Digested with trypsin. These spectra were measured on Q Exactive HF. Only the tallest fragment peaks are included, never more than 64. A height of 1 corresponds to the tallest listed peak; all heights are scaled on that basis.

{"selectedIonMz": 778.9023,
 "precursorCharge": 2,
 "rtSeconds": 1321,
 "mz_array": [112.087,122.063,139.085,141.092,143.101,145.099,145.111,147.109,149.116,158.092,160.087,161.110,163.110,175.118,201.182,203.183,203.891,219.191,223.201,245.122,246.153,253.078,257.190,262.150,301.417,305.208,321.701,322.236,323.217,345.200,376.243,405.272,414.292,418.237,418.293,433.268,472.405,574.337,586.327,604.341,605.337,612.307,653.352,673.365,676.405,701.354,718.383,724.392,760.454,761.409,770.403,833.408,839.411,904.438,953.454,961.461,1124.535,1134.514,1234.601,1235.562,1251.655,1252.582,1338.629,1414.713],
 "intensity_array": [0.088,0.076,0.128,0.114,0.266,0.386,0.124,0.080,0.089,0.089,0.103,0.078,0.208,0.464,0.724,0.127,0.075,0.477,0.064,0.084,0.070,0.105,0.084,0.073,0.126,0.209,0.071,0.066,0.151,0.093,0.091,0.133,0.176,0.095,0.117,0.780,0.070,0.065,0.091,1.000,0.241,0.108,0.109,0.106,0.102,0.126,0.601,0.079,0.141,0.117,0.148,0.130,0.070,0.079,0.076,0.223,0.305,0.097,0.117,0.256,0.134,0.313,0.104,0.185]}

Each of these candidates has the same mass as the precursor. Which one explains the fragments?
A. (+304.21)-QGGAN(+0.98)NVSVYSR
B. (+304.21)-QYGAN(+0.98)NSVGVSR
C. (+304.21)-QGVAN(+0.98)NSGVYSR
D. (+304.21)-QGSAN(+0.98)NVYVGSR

Choice B, (+304.21)-QYGAN(+0.98)NSVGVSR.

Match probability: 0.98
Annotated peaks: 175.118 y1, 262.150 y2, 418.237 y4, 604.341 y6, 718.383 y7, 833.408 y8, 904.438 y9, 961.461 y10, 1124.535 y11, 433.268 b1, 653.352 b3, 724.392 b4, 839.411 b5, 953.454 b6, 158.092 y1-NH3, 245.122 y2-NH3, 586.327 y6-H2O, 701.354 y7-NH3, 405.272 a1, 770.403 p-NH3²⁺, 112.087 immonium R-NH3